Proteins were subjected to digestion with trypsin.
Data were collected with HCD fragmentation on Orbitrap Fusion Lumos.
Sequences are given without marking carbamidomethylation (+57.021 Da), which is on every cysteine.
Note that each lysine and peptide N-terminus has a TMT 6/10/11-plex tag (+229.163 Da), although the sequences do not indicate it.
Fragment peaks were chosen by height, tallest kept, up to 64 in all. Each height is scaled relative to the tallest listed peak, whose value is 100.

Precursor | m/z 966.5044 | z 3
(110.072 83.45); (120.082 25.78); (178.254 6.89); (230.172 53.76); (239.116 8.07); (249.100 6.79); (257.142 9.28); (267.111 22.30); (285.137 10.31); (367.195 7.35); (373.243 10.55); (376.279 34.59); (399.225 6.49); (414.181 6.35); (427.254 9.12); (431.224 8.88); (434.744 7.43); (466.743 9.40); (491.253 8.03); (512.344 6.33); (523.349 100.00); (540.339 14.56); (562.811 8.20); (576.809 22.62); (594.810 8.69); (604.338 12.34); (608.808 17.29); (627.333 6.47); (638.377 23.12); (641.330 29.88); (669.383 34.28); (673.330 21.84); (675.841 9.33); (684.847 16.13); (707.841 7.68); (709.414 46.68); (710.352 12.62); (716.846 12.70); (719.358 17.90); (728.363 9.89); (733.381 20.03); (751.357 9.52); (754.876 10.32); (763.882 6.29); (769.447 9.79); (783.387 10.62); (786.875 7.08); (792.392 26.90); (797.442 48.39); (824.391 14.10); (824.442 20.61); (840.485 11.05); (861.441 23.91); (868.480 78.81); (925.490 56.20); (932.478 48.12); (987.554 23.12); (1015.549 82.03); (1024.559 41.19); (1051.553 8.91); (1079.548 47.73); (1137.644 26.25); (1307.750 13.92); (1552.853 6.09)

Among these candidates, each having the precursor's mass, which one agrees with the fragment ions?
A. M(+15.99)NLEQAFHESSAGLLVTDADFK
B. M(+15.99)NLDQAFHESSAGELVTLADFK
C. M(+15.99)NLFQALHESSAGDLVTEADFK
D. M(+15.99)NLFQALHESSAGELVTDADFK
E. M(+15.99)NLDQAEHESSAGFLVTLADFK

The answer is M(+15.99)NLEQAFHESSAGLLVTDADFK, option A. A count of matched b and y ions gives 20 for A, 7 for B, 6 for C, 10 for D and 7 for E.

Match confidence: 99%
Annotation: {"376.279": "y1", "523.349": "y2", "638.377": "y3", "709.414": "y4", "824.442": "y5", "925.490": "y6", "1024.559": "y7", "1137.644": "y8", "1307.750": "y10", "1552.853": "y13", "491.253": "b2", "604.338": "b3", "733.381": "b4", "861.441": "b5", "932.478": "b6", "1079.548": "b7", "608.808": "b8^2+", "673.330": "b9^2+", "716.846": "b10^2+", "824.391": "b13^2+", "427.254": "b2-64", "540.339": "b3-64", "669.383": "b4-64", "797.442": "b5-64", "868.480": "b6-64", "1015.549": "b7-64", "707.841": "b10-18^2+", "751.357": "b11-18^2+", "786.875": "b12-18^2+", "1051.553": "a7", "239.116": "int HE-28", "249.100": "int HE-18", "257.142": "int FH-28", "267.111": "int HE", "285.137": "int FH", "414.181": "int FHE", "110.072": "imm. H", "120.082": "imm. F", "230.172": "tag ion"}